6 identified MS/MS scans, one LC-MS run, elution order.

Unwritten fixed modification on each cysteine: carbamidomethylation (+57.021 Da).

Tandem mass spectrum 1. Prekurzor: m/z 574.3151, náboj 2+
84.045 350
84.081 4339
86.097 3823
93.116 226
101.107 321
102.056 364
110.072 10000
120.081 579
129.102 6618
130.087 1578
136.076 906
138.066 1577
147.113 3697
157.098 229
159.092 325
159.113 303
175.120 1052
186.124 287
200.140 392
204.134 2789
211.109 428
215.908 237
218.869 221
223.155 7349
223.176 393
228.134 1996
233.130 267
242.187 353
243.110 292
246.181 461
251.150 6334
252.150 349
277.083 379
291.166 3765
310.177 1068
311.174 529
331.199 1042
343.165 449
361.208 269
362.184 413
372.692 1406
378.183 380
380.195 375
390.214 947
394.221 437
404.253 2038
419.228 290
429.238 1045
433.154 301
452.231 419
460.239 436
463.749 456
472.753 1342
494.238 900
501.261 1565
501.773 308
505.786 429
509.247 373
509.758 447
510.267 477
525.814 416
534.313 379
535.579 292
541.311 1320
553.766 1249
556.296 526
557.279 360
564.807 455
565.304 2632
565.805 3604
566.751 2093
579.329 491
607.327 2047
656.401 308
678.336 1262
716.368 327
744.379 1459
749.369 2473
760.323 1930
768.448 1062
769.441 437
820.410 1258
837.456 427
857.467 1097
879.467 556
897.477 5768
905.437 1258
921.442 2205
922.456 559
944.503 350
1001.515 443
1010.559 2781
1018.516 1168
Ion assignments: E-18 immonium 84.045, K-17 immonium 84.081, L/I immonium 86.097, K immonium 101.107, E immonium 102.056, H immonium 110.072, y1-18 129.102, y1-17 130.087, y1 147.113, y2-18 186.124, NI-28 internal 200.140, y2 204.134, a2 223.155, NI internal 228.134, b2 251.150, y3 291.166, b3-18 362.184, b6^2+ 372.692, b3 380.195, y4 404.253, b7^2+ 429.238, b8-18^2+ 463.749, b8^2+ 472.753, b4 494.238, b9^2+ 501.261, y9^2+ 505.786, y5 541.311, precursor-18^2+ 565.304, precursor-17^2+ 565.805, a5 579.329, b5 607.327, b6 744.379, y7 768.448, b7 857.467, y8-18 879.467, y8 897.477, b8 944.503, b9 1001.515, y9 1010.559
ID: HIENIHLSGK, probability 0.99
Theoretical neutral mass: 1146.6146 Da | Error: +0.9 ppm | Bonds covered: 9 of 9 | Species: Homo sapiens | Measured neutral mass: 1146.616 Da

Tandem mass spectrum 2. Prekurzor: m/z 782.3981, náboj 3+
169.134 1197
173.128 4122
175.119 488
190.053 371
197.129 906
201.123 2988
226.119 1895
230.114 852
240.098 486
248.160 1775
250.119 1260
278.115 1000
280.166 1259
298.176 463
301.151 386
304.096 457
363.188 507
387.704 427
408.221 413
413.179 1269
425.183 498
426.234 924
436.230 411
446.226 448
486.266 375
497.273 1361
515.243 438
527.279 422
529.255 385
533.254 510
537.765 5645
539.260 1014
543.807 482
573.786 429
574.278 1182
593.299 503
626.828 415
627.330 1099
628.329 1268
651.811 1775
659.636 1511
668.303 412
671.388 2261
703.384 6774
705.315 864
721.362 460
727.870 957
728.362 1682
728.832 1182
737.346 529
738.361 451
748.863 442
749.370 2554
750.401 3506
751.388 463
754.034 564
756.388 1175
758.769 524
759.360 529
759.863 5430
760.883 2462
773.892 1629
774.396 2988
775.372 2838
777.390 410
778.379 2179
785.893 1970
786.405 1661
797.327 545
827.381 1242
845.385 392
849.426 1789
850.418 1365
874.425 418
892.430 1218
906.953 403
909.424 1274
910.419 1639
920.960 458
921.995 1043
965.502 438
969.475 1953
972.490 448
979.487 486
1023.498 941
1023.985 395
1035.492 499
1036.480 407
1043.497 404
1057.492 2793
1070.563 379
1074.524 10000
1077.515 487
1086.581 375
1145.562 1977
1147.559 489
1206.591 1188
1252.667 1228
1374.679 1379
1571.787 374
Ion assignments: a2 173.128, b2 201.123, y2 248.160, PVT-18 internal 280.166, PVT internal 298.176, TQA internal 301.151, y3 363.188, SIQP internal 426.234, b5 446.226, PVTQA internal 497.273, b6-18 515.243, y10-17^2+ 529.255, b6 533.254, y10^2+ 537.765, y5 593.299, b7-18 628.329, y6 721.362, y14-18^2+ 728.362, b8-18 756.388, b8 774.396, y15-17^2+ 777.390, y7 778.379, y15^2+ 785.893, y8 849.426, y19-18^2+ 969.475, y10-17 1057.492, y10 1074.524, y11 1145.562, b13-18 1252.667, y13 1374.679
ID: TVTSGSIQPVTQAPQAGQMVDTK via the M+1 peak, probability 0.90
Theoretical neutral mass: 2343.1740 Da | Bonds covered: 13 of 22 | Species: Homo sapiens | Measured neutral mass: 2344.172 Da (M+1 peak)

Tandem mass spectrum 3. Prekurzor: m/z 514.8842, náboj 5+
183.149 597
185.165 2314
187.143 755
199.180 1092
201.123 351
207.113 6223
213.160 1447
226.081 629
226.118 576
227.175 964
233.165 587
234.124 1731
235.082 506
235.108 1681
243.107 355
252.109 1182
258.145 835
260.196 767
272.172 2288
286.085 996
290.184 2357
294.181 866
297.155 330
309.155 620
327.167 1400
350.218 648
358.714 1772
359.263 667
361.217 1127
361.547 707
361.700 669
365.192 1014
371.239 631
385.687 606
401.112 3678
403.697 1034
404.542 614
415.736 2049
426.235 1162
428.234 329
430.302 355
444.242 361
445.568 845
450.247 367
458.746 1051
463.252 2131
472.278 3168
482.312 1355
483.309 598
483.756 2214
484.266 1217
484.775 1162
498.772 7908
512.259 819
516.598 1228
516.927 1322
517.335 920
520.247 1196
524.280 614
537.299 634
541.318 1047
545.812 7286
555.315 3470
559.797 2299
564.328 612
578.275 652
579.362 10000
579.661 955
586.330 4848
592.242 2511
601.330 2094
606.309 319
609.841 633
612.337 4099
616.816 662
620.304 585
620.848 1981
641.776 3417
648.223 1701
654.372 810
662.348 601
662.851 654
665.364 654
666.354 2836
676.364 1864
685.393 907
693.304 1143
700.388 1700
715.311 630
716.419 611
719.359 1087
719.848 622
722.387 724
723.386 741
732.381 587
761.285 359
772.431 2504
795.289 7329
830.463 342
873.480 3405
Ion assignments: a2 199.180, b2 227.175, y2 272.172, y5^2+ 290.184, PQA internal 297.155, y6^2+ 358.714, LNH internal 365.192, y7^2+ 415.736, LAHQ internal 450.247, b8^2+ 463.252, y8^2+ 472.278, y4 482.312, b9^2+ 498.772, FLNH internal 512.259, PQAIN internal 524.280, y9-17^2+ 537.299, y9^2+ 545.812, b10^2+ 555.315, y5 579.362, y10-17^2+ 601.330, y10^2+ 609.841, b11^2+ 612.337, b12^2+ 676.364, b6 700.388, y6 716.419, y7 830.463
ID: LLAHQHPQAINQQFLNHPPIPR via the M+1 peak, probability 0.90
Theoretical neutral mass: 2568.3826 Da | Bonds covered: 14 of 21 | Species: Homo sapiens | Measured neutral mass: 2569.385 Da (M+1 peak)

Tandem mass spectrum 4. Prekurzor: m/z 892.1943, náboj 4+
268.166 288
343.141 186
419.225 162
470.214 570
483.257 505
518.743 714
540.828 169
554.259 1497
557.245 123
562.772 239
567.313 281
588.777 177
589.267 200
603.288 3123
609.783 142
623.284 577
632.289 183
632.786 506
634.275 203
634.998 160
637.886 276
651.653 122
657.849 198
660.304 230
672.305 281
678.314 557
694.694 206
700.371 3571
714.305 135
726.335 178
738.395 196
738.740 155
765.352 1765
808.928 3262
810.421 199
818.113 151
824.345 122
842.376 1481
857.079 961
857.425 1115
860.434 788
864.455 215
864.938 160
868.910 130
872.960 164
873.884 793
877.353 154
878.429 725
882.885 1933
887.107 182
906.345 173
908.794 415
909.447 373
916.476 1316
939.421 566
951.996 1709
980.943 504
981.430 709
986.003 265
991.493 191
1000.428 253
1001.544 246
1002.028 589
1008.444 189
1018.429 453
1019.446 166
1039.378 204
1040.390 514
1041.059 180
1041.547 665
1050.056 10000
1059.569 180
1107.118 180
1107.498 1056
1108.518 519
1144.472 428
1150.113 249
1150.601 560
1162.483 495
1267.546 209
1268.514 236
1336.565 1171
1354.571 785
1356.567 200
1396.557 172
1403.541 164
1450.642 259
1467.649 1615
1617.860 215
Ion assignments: PVA internal 268.166, PVASQ internal 483.257, b6 567.313, y19^3+ 634.998, y21^3+ 700.371, y16^2+ 808.928, b8 842.376, y17-17^2+ 864.455, y17^2+ 872.960, y27^3+ 908.794, y18^2+ 916.476, b9 939.421, y19^2+ 951.996, y21-18^2+ 1041.059, y21-17^2+ 1041.547, y21^2+ 1050.056, b11 1107.498, y23^2+ 1150.113, b12 1267.546, b13-18 1336.565, b13 1354.571, b14 1467.649
ID: SPTPALCDPPACSLPVASQPPQHLSEAGRGPVGSK, probability 0.85
Theoretical neutral mass: 3564.7453 Da | Error: +0.8 ppm | Bonds covered: 11 of 34 | Species: Homo sapiens | Measured neutral mass: 3564.748 Da

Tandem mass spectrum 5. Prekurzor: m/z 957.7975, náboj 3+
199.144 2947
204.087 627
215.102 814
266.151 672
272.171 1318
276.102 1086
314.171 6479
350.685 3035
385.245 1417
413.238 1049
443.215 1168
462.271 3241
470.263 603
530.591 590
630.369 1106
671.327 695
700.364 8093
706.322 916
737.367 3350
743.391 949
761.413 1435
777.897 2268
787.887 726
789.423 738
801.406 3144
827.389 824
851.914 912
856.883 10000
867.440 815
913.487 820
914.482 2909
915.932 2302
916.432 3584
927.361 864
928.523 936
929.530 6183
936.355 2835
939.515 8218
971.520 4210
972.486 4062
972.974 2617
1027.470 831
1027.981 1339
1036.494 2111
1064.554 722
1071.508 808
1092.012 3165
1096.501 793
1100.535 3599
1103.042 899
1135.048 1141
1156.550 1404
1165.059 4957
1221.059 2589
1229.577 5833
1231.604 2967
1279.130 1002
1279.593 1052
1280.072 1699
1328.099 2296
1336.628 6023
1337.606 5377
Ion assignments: b2 199.144, y4-17^2+ 266.151, y2 272.171, b3 314.171, a4 385.245, b4 413.238, VDVE internal 443.215, b6 671.327, y16^2+ 915.932, y16^2+ 13C 916.432, y17^2+ 972.486, y18-17^2+ 1027.981, y18^2+ 1036.494, y19-17^2+ 1092.012, y19^2+ 1100.535, y20-17^2+ 1156.550, y20^2+ 1165.059, y21-17^2+ 1221.059, y21^2+ 1229.577, y22^2+ 1279.130, y23-17^2+ 1328.099, y23^2+ 1336.628
ID: VVDVEEQQLEESGPHDLTETSYLPR via the M+1 peak, probability 0.90
Theoretical neutral mass: 2869.3618 Da | Bonds covered: 9 of 24 | Species: Homo sapiens | Measured neutral mass: 2870.371 Da (M+1 peak)

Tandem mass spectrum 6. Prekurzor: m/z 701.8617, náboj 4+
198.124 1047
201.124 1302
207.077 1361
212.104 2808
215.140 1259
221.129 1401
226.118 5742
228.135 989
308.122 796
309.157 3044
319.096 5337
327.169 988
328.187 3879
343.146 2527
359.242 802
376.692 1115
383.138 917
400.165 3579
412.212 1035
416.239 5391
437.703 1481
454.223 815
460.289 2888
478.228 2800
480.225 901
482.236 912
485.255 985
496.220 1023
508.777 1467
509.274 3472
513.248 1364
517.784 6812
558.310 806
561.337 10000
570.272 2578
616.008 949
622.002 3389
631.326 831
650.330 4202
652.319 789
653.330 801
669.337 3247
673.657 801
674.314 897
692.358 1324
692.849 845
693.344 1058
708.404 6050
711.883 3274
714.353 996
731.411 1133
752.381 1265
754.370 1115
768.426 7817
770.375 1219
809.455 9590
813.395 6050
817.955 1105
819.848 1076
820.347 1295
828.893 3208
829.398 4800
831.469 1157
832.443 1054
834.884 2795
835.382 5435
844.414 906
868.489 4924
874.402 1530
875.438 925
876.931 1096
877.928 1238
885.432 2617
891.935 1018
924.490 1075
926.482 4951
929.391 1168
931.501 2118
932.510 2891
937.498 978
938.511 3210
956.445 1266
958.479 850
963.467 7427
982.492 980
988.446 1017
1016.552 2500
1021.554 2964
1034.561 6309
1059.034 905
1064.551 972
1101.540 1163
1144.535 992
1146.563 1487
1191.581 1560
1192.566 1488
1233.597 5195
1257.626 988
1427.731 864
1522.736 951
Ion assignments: b2 212.104, GIG internal 228.135, PQT-18 internal 309.157, PQT internal 327.169, b3 343.146, y3 359.242, b4-17 383.138, b4 400.165, y4 460.289, QTFT internal 478.228, a5 485.255, b5-17 496.220, y9-18^2+ 508.777, y9-17^2+ 509.274, b5 513.248, y9^2+ 517.784, y5 561.337, b6 570.272, b7-17 652.319, b7 669.337, y6 708.404, b8-18 752.381, b8 770.375, y7 809.455, b16^2+ 828.893, b16^2+ 13C 829.398, b17-17^2+ 876.931, b17^2+ 885.432, y8 937.498, y9-18 1016.552, y9 1034.561, y19-18^2+ 1059.034
ID: NPMGIGVTATNFTTHNIPQTFTTAIR via the M+1 peak, probability 0.90
Theoretical neutral mass: 2802.4123 Da | Bonds covered: 15 of 25 | Species: Homo sapiens | Measured neutral mass: 2803.418 Da (M+1 peak)

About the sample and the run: The sample derives from Homo sapiens. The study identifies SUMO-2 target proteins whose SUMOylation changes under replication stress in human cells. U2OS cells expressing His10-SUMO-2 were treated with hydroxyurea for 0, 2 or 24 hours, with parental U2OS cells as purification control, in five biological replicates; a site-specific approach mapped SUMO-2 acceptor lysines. Protein cleavage by trypsin. The experiment used HCD for fragmentation.